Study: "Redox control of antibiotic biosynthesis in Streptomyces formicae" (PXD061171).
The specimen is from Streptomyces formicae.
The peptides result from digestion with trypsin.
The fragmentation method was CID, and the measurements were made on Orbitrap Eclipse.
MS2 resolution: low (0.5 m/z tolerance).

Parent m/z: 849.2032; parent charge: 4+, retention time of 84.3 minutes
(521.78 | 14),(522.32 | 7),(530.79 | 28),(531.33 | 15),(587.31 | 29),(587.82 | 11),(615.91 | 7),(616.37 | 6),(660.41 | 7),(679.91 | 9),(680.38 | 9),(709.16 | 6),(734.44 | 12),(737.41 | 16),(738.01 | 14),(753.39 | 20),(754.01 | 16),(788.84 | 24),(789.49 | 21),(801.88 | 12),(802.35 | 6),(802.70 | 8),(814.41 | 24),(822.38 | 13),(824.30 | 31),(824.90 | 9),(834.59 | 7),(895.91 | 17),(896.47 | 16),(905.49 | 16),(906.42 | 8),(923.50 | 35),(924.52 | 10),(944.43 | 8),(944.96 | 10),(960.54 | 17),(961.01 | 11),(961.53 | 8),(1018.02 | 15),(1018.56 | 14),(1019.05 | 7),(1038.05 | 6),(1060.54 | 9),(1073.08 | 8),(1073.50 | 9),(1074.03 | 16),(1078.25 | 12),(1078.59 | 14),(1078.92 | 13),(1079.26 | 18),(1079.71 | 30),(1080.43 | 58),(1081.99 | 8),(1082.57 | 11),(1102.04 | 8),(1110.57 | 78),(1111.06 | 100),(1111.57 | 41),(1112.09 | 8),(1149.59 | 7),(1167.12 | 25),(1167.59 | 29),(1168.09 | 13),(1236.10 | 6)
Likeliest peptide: [TMTpro]-EFGALTHIGQDETIAGEAVGEELNK[TMTpro]R selected as M+1
Chance of being right: 0.80
Close rivals: [TMTpro]-EFGALTHIGQ[Deamidated]DETIAGEAVGEELNK[TMTpro]R [0.05]
Either deamidation, or the instrument picked a heavier isotope.
Protein: Inositol transport system sugar-binding protein (KY5_6626, A0A291QJK5) | Measured neutral mass: 3392.784 Da (M+1 peak)
Explained peaks for the leading candidate:
| m/z | ion |
|---|---|
| 1111.06 | y18++ |
| 923.50 | b6 |
| 824.30 | y20+++ |
| 587.31 | b8++ |
| 530.79 | b7++ |
| 1167.12 | y19++ |
| 895.91 | y14++ or y22+++ |
| 960.54 | y15++ |
| 905.49 | b6-H2O |
| 737.41 | b11++ |
| 1018.02 | y16++ |
| 822.38 | b5 |
| 801.88 | b12++ |
| 924.52 | b6 13C |
| 679.91 | b10++ |
| 1060.54 | b7 |
| 944.43 | b15++ |
| 906.42 | b6-H2O 13C |
| 1073.08 | b18++ or y17-H2O++ |
| 1081.99 | y17++ |
| 834.59 | y4 |
| 1149.59 | y7 |
| 660.41 | y9++ |
| 709.16 | b4 |
| 1236.10 | y20++ |